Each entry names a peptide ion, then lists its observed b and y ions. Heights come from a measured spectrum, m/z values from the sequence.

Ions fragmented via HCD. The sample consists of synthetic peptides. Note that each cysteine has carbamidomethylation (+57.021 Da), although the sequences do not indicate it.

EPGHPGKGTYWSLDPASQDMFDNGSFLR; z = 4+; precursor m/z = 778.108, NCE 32
m/z=175.119 i=24.69 id=y1
m/z=284.124 i=6.92 id=b3
m/z=288.203 i=9.71 id=y2
m/z=421.183 i=15.95 id=b4
m/z=435.271 i=14.07 id=y3
m/z=522.303 i=14.79 id=y4
m/z=579.325 i=37.43 id=y5
m/z=693.368 i=72.61 id=y6
m/z=705.844 i=4.13 id=b13++
m/z=760.374 i=3.33 id=b8
m/z=763.357 i=30.42 id=b14++
m/z=808.395 i=98.49 id=y7
m/z=811.884 i=3.08 id=b15++
m/z=847.402 i=10.52 id=b16++
m/z=890.918 i=8.09 id=b17++
m/z=955.463 i=100.00 id=y8
m/z=1012.461 i=10.66 id=b19++
m/z=1086.504 i=30.37 id=y9
m/z=1201.531 i=29.93 id=y10
m/z=1210.564 i=3.55 id=b11
m/z=1410.680 i=2.60 id=b13
m/z=1416.621 i=4.86 id=y12
m/z=1490.688 i=2.96 id=y27++

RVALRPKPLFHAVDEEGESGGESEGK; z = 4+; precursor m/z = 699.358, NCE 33
m/z=147.113 i=5.71 id=y1
m/z=204.134 i=14.82 id=y2
m/z=298.703 i=6.18 id=b5++
m/z=333.177 i=4.06 id=y3
m/z=375.667 i=2.39 id=y8++
m/z=420.209 i=13.76 id=y4
m/z=439.275 i=40.82 id=b11+++
m/z=462.954 i=100.00 id=b12+++
m/z=495.977 i=34.08 id=b13+++
m/z=516.345 i=3.57 id=b9++
m/z=534.319 i=60.45 id=b14+++
m/z=549.251 i=5.55 id=y5
m/z=577.334 i=45.02 id=b15+++
m/z=589.880 i=7.39 id=b10++
m/z=606.273 i=8.07 id=y6
m/z=620.348 i=33.91 id=b16+++
m/z=639.355 i=19.98 id=b17+++
m/z=658.409 i=21.84 id=b11++
m/z=663.294 i=25.61 id=y7
m/z=682.369 i=20.47 id=b18+++
m/z=693.928 i=20.20 id=b12++
m/z=711.380 i=5.54 id=b19+++
m/z=743.462 i=13.04 id=b13++
m/z=749.394 i=5.44 id=b21+++
m/z=750.326 i=34.94 id=y8
m/z=792.408 i=5.25 id=b22+++
m/z=800.975 i=17.27 id=b14++
m/z=865.497 i=10.35 id=b15++
m/z=879.369 i=9.84 id=y9
m/z=930.018 i=9.61 id=b16++
m/z=936.391 i=34.72 id=y10
m/z=958.529 i=5.63 id=b17++
m/z=1023.050 i=5.79 id=b18++
m/z=1065.433 i=15.22 id=y11
m/z=1194.476 i=9.27 id=y12
m/z=1309.503 i=15.26 id=y13
m/z=1408.571 i=6.80 id=y14

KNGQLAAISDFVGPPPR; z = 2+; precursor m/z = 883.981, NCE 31
m/z=175.119 i=0.51 id=y1
m/z=243.145 i=2.26 id=b2
m/z=272.172 i=0.29 id=y2
m/z=300.167 i=0.96 id=b3
m/z=369.224 i=0.42 id=y3
m/z=428.225 i=1.01 id=b4
m/z=466.277 i=3.16 id=y4
m/z=523.299 i=4.06 id=y5
m/z=541.309 i=1.99 id=b5
m/z=578.311 i=0.97 id=y11++
m/z=612.346 i=2.73 id=b6
m/z=622.367 i=1.19 id=y6
m/z=683.383 i=2.40 id=b7
m/z=769.436 i=5.04 id=y7
m/z=796.468 i=2.72 id=b8
m/z=884.462 i=100.00 id=y8
m/z=971.495 i=10.24 id=y9
m/z=998.527 i=1.41 id=b10
m/z=1084.579 i=7.21 id=y10
m/z=1155.616 i=8.55 id=y11
m/z=1226.653 i=10.61 id=y12
m/z=1244.663 i=1.13 id=b12
m/z=1339.737 i=4.50 id=y13
m/z=1524.817 i=2.68 id=y15
m/z=1638.860 i=1.24 id=y16

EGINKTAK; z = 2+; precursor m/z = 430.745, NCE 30
m/z=147.113 i=100.00 id=y1
m/z=187.071 i=15.53 id=b2
m/z=218.150 i=33.98 id=y2
m/z=281.171 i=21.55 id=y5++
m/z=319.198 i=63.04 id=y3
m/z=337.713 i=19.36 id=y6++
m/z=366.224 i=50.44 id=y7++
m/z=447.293 i=31.47 id=y4
m/z=561.336 i=99.85 id=y5
m/z=674.420 i=25.22 id=y6
m/z=714.378 i=14.58 id=b7

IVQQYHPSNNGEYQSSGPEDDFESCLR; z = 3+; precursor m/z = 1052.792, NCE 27
m/z=175.119 i=19.98 id=y1
m/z=213.160 i=21.69 id=b2
m/z=288.203 i=10.19 id=y2
m/z=341.218 i=19.46 id=b3
m/z=448.234 i=18.57 id=y3
m/z=469.277 i=7.21 id=b4
m/z=535.266 i=44.36 id=y4
m/z=632.340 i=10.86 id=b5
m/z=634.267 i=100.00 id=y10++
m/z=662.777 i=47.07 id=y11++
m/z=664.308 i=33.30 id=y5
m/z=684.321 i=29.13 id=b12++
m/z=706.293 i=24.00 id=y12++
m/z=749.809 i=32.91 id=y13++
m/z=765.852 i=19.46 id=b13++
m/z=769.399 i=39.87 id=b6
m/z=811.377 i=39.77 id=y6
m/z=813.839 i=14.86 id=y14++
m/z=829.882 i=28.15 id=b14++
m/z=873.398 i=32.62 id=b15++
m/z=895.370 i=21.70 id=y15++
m/z=916.914 i=11.45 id=b16++
m/z=926.404 i=38.60 id=y7
m/z=945.424 i=12.40 id=b17++
m/z=953.484 i=5.29 id=b8
m/z=1041.431 i=57.08 id=y8
m/z=1067.527 i=6.57 id=b9
m/z=1170.473 i=13.54 id=y9
m/z=1181.570 i=12.45 id=b10
m/z=1194.488 i=20.89 id=y21++
m/z=1238.591 i=7.39 id=b11
m/z=1263.017 i=7.17 id=y22++
m/z=1267.526 i=93.60 id=y10
m/z=1324.547 i=98.05 id=y11
m/z=1344.549 i=6.73 id=y23++
m/z=1367.634 i=53.47 id=b12
m/z=1408.578 i=6.12 id=y24++
m/z=1411.579 i=66.11 id=y12
m/z=1472.607 i=6.32 id=y25++
m/z=1498.611 i=72.71 id=y13
m/z=1530.697 i=35.96 id=b13
m/z=1626.670 i=9.08 id=y14
m/z=1658.756 i=17.61 id=b14
m/z=1745.788 i=5.60 id=b15
m/z=1789.733 i=5.06 id=y15
m/z=1889.841 i=7.24 id=b17

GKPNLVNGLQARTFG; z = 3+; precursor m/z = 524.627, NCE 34
m/z=186.124 i=16.77 id=b2
m/z=223.108 i=5.29 id=y2
m/z=390.722 i=3.70 id=b8++
m/z=397.219 i=4.71 id=b4
m/z=480.257 i=10.14 id=y4
m/z=510.303 i=14.86 id=b5
m/z=511.293 i=17.48 id=b10++
m/z=551.294 i=47.53 id=y5
m/z=609.372 i=7.52 id=b6
m/z=679.352 i=100.00 id=y6
m/z=780.436 i=28.52 id=b8
m/z=792.436 i=6.87 id=y7
m/z=849.458 i=11.26 id=y8
m/z=893.520 i=3.20 id=b9
m/z=963.501 i=11.35 id=y9
m/z=1349.765 i=3.14 id=b13

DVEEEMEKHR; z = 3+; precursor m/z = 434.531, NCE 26
m/z=175.119 i=9.83 id=y1
m/z=215.103 i=15.38 id=b2
m/z=285.161 i=1.01 id=y4++
m/z=312.178 i=12.88 id=y2
m/z=350.682 i=5.36 id=y5++
m/z=415.203 i=8.65 id=y6++
m/z=440.273 i=9.85 id=y3
m/z=479.724 i=18.13 id=y7++
m/z=544.245 i=100.00 id=y8++
m/z=569.315 i=14.05 id=y4
m/z=700.356 i=8.36 id=y5
m/z=829.398 i=6.84 id=y6

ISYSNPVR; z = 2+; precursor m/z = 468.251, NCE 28
m/z=175.119 i=8.67 id=y1
m/z=201.123 i=30.10 id=b2
m/z=368.193 i=8.12 id=y6++
m/z=371.240 i=31.30 id=y3
m/z=411.709 i=0.88 id=y7++
m/z=451.219 i=2.88 id=b4
m/z=485.283 i=24.62 id=y4
m/z=565.262 i=0.90 id=b5
m/z=572.315 i=39.67 id=y5
m/z=735.378 i=80.91 id=y6
m/z=822.410 i=100.00 id=y7

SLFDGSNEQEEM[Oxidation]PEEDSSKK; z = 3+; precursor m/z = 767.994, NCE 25
m/z=201.123 i=39.36 id=b2
m/z=348.192 i=7.06 id=b3
m/z=449.272 i=3.06 id=y4
m/z=460.222 i=6.63 id=y8++
m/z=463.219 i=4.80 id=b4
m/z=693.341 i=1.87 id=y6
m/z=791.333 i=2.52 id=y13++
m/z=848.354 i=7.02 id=y14++
m/z=891.870 i=5.88 id=y15++
m/z=919.437 i=13.38 id=y8
m/z=920.381 i=31.67 id=y16++
m/z=977.895 i=44.63 id=y17++
m/z=1051.429 i=100.00 id=y18++